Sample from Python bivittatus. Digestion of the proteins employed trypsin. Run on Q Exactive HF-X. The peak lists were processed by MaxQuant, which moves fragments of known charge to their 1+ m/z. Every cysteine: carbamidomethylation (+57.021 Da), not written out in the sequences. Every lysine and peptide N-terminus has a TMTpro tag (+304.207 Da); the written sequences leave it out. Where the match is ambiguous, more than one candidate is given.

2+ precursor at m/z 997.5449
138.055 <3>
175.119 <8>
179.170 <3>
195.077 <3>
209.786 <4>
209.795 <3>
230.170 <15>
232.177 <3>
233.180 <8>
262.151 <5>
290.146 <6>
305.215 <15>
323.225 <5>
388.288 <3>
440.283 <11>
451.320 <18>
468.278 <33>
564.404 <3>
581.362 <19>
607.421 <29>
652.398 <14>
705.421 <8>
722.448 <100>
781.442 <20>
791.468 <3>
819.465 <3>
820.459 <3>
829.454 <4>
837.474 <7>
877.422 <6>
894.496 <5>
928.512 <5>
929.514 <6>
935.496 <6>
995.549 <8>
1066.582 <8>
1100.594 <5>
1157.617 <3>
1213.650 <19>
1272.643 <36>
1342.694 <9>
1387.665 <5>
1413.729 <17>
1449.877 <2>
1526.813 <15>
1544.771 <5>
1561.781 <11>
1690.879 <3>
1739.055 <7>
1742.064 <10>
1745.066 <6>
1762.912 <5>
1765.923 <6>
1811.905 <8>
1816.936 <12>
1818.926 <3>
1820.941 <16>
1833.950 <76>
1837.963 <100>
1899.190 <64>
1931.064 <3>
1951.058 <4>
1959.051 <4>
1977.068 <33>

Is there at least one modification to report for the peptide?
Yes. To report: deamidation on N9.

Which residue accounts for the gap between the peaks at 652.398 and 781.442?
Subtraction gives 129.044, which matches the residue mass of glutamate (E) (129.043).

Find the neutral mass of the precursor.
By the relation M = (m/z − 1.00728) × 2, M is 1993.075 Da.

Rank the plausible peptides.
{"YLAEFATGN[Deamidated]DRK": "very strong, 99%"}

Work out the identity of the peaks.
451.320 [y(1)], 607.421 [y(2)], 722.448 [y(3)], 837.474 [y(4)], 894.496 [y(5)], 995.549 [y(6)], 1066.582 [y(7)], 1213.650 [y(8)], 1342.694 [y(9)], 1413.729 [y(10)], 1526.813 [y(11)], 468.278 [b(1)], 581.362 [b(2)], 652.398 [b(3)], 781.442 [b(4)], 928.512 [b(5)], 1100.594 [b(7)], 1157.617 [b(8)], 1272.643 [b(9)], 1387.665 [b(10)], 705.421 [y(3)-NH3], 819.465 [y(4)-H2O], 440.283 [a(1)], 305.215 [cleaved tag]

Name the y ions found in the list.
y1, y2, y3, y4, y5, y6, y7, y8, y9, y10 and y11.

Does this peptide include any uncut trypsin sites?
1, namely after R11.

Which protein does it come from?
14-3-3 protein epsilon (YWHAE, A0A9F3W0Q5), residues 155 to 166.

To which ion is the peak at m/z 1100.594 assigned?
mz=1100.594; ion=b(7); description=the first 7 residues (YLAEFAT), charge 1+